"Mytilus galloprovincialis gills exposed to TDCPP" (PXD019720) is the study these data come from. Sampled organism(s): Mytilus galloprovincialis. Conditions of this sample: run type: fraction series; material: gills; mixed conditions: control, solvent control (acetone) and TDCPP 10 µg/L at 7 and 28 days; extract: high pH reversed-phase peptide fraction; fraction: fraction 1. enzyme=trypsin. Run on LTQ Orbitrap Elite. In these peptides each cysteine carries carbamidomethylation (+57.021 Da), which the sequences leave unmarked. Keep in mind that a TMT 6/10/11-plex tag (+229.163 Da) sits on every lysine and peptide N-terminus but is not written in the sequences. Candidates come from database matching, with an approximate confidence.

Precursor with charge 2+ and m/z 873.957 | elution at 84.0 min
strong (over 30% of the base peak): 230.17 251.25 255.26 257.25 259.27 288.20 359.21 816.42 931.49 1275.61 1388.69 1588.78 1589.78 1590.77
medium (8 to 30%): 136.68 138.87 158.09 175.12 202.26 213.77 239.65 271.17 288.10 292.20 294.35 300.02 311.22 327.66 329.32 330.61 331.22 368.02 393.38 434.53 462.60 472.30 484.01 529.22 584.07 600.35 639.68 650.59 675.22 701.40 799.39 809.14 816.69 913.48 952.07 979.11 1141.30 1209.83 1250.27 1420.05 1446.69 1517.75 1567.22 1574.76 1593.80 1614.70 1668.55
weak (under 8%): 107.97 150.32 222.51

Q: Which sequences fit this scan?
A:
- EIQTTEPTSQDLR 0.99

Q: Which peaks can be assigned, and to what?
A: 158.09 y1-NH3 | 175.12 y1 | 230.17 intact tag | 288.20 y2 | 331.22 a1 | 359.21 b1 | 472.30 b2 | 529.22 PTSQD internal | 600.35 b3 | 701.40 b4 | 799.39 y7-NH3 | 816.42 y7 | 913.48 b6-H2O | 931.49 b6 | 1275.61 y11 | 1388.69 y12

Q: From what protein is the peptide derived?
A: Uncharacterized protein (MGAL_10B000373, A0A8B6EN21), residues 377 to 389.

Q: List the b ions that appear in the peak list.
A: b1, b2, b3, b4 and b6.

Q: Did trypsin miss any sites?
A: No, none.